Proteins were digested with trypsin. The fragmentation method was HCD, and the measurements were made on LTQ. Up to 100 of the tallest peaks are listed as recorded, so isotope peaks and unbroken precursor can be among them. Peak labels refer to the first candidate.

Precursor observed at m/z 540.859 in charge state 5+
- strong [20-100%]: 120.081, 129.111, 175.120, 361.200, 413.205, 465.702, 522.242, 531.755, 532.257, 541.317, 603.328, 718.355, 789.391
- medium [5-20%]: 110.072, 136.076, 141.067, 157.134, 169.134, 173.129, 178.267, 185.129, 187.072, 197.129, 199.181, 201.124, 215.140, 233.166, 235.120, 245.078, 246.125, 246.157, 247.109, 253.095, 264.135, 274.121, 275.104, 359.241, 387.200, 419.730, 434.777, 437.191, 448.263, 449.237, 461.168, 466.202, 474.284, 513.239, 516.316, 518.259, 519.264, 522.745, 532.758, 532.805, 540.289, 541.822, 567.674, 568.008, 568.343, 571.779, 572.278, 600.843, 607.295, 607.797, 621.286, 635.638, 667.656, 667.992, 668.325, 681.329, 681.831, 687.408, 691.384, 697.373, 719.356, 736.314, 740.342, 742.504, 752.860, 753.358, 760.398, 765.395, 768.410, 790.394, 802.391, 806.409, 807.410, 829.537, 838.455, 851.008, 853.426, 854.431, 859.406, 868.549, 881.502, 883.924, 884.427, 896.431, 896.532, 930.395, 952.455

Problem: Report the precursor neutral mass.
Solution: Subtract 1.00728 from the m/z and multiply the result by 5: 2699.259 Da.

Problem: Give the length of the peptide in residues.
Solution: 25 residues.

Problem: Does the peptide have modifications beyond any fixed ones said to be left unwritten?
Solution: Modifications to report: none.

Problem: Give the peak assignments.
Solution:
175.120  y1
449.237  y3
621.286  y5
736.314  y6
437.191  y7++
930.395  y8
465.702  y8++
522.242  y9++
571.779  y10++
607.295  y11++
752.860  y14++
802.391  y15++
883.924  y16++
952.455  y17++
667.656  y18+++
187.072  b2
274.121  y4-NH3++
513.239  y9-H2O++
413.205  int. DTPV
110.072  imm. H
120.081  imm. F
136.076  imm. Y
466.202  y8++ isotope
522.745  y9++ isotope
572.278  y10++ isotope
607.797  y11++ isotope
667.992  y18+++ isotope
668.325  y18+++ 2nd isotope
753.358  y14++ isotope
884.427  y16++ isotope

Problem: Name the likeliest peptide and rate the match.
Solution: ADTPVTDPHYVGSFAVLGHDGDHHR
Chance of being right: 0.99
Likely co-fragmented peptide: QYADEIWR, 2+, precursor 540.76. Ions: y2 361.200, y3 474.284, y4 603.328, y5 718.355, y6 789.391